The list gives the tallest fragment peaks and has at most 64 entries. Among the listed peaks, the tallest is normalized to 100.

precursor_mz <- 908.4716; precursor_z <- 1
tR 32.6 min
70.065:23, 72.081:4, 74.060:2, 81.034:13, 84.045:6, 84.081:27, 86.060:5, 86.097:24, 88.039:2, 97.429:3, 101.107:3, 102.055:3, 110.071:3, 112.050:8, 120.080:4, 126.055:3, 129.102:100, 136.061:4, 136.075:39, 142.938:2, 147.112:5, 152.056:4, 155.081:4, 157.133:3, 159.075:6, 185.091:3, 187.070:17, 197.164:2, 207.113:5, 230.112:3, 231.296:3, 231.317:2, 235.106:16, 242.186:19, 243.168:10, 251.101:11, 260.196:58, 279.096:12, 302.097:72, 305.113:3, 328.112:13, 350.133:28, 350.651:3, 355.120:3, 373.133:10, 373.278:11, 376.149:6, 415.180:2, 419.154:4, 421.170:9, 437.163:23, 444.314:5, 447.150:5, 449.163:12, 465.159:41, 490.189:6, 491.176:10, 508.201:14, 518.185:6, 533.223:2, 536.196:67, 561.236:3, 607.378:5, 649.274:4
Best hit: DADYAIKI (firm, 99%)
Cleavages seen: 5 of 7 | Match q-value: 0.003 | From protein: Splicing factor 3B subunit 4 (SF3B4, Q15427) | Residues: 66-73 | Measured neutral mass: 907.464 Da | Order not fixed by the main ion series: D1-A2, K7-I8
Identified fragments:
84.081  immonium K-NH3
86.097  immonium L/I
88.039  a1
101.107  immonium K
136.075  immonium Y
159.075  a2
187.070  b2
207.113  int YA-CO
235.106  int YA
242.186  y2-H2O
251.101  int DY-CO
260.196  y2
279.096  int DY
302.097  b3
350.133  int ADY
373.278  y3
421.170  int ADYA
437.163  a4
444.314  y4
447.150  b4-H2O
465.159  b4
508.201  a5
518.185  b5-H2O
536.196  b5
607.378  y5
649.274  b6

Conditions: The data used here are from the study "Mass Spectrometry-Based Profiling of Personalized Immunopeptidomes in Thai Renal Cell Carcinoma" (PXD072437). Derived from Homo sapiens. Sample conditions: material: kidney tumour tissue; clinical group: renal cell carcinoma; extract: HLA class I immunopeptides (W6/32 immunoprecipitation); fraction: 3. Protease digestion: not performed. Measurements were performed with Q Exactive HF as the instrument.